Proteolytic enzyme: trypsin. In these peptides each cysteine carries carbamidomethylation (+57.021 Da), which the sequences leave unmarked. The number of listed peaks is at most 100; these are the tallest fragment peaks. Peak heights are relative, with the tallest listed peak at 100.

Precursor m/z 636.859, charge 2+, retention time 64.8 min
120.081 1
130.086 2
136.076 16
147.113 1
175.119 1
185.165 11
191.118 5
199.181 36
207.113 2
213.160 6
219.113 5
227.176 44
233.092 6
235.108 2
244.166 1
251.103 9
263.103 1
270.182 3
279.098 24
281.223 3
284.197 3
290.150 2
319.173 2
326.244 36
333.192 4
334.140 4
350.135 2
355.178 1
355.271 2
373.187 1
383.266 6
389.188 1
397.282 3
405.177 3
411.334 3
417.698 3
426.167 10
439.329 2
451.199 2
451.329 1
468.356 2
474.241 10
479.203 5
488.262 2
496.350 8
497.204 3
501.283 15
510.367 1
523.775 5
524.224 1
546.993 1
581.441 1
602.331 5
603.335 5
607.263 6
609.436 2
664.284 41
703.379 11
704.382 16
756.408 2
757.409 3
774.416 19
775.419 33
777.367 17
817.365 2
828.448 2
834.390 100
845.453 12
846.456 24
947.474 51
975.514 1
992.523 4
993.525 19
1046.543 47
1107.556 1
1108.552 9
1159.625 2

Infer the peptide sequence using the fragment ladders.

The neutral mass of the precursor (m/z 636.859, 2+) is 1271.703 Da.

Starting from water plus a proton (19.018), the y series reads from the C-terminus:
y1 175.119: +156.101 = R
y3 319.173: +144.054 = a gap consistent with G + S
y4 479.203: +160.030 = C(+57.02)
y5 607.263: +128.060 = Q
y6 664.284: +57.021 = G
y7 777.367: +113.083 = L/I
y8 834.390: +57.023 = G
y9 947.474: +113.084 = L/I
y10 1046.543: +99.069 = V
y11 1159.625: +113.082 = L/I
Subtracting the last y ion from MH+: 113.09 = L/I

b series, N-terminal residue first, counted from a proton (1.007):
b2 227.176: +226.169 = a gap consistent with L/I + L/I
b3 326.244: +99.068 = V
b4 439.329: +113.085 = L/I
b5 496.350: +57.021 = G
b6 609.436: +113.086 = L/I

These steps get as far as LLVLGLGQC[144.054 Da]R, leaving the gaps open. L stands for leucine or isoleucine, which have the same mass.

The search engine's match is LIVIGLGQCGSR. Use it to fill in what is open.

144.054: GS, 144.053 by calculation
Whole peptide: calculated 1271.702 Da, measured 1271.703.

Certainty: confident
Marked peaks:
- y1, 175.119
- y3, 319.173
- y4, 479.203
- y5, 607.263
- y6, 664.284
- y7, 777.367
- y7++, 389.188
- y8, 834.390
- y8++, 417.698
- y9, 947.474
- y9++, 474.241
- y10, 1046.543
- y10++, 523.775
- y11, 1159.625
- b2, 227.176
- b3, 326.244
- b4, 439.329
- b5, 496.350
- b6, 609.436
- y8-NH3, 817.365
- a2, 199.181
- a4, 411.334
- a5, 468.356
- a6, 581.441
- internal-IV-CO, 185.165
- internal-IV, 213.160
- internal-VIG, 270.182
- internal-IGL, 284.197
- internal-IVIG, 383.266
Probable second peptide in the scan: YDFAATTPAWK (2+, m/z 635.81): y1 147.113, b2 279.098, y2 333.192, b3 426.167, b4 497.204, y4 501.283, y5 602.331, y6 703.379, y7 774.416, y8 845.453, y9 992.523, y10 1107.556